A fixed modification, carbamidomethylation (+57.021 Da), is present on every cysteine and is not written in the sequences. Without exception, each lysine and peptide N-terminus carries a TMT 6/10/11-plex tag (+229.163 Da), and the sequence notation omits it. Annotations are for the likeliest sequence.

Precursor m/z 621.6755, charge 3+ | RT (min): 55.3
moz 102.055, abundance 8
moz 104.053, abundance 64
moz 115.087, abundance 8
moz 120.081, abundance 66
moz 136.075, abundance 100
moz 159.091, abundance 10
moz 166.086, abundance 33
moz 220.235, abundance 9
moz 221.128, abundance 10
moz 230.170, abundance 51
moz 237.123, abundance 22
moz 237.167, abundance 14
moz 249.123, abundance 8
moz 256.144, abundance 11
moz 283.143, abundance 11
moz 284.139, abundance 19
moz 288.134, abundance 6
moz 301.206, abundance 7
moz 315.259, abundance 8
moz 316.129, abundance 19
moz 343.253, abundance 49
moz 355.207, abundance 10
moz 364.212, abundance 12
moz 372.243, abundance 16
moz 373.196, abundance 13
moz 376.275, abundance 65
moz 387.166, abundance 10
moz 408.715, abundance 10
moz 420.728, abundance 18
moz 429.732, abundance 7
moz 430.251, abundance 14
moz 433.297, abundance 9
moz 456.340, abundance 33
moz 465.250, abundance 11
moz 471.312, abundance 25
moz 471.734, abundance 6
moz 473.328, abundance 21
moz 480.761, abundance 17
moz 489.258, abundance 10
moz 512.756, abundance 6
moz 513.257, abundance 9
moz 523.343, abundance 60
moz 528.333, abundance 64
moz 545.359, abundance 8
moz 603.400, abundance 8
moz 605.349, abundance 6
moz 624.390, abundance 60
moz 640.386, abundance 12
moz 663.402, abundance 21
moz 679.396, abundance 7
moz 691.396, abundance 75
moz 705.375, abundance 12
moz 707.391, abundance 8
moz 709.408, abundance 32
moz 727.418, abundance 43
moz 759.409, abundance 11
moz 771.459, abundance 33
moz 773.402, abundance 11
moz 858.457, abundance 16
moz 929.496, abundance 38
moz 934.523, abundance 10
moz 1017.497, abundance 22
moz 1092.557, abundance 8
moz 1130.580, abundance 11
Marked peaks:
376.28: y1
523.34: y2
624.39: y3
771.46: y4
934.52: y5
430.25: b2
640.39: b4
727.42: b5
858.46: b6
929.50: b7
1092.56: b8
709.41: b5-H2O
221.13: internal FT-CO
249.12: internal FT
102.06: immonium E
104.05: immonium M
120.08: immonium F
136.08: immonium Y
230.17: whole tag
What it could be:
1. EAPLSMAYFTFK: secure
Elemental formula: C83[13C]8H137N15[15N]2O22S; Intensity explained: 49%; Protein's organism: Oceanidesulfovibrio marinus; Measured neutral mass: 1862.005 Da

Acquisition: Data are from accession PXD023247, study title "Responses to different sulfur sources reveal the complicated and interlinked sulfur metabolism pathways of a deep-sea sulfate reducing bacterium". Source species: Oceanidesulfovibrio marinus. Sample conditions: run type: fraction series; strain: CS1; material: cells. The digest was prepared with trypsin. Fragmentation: HCD; instrument: Q Exactive Plus.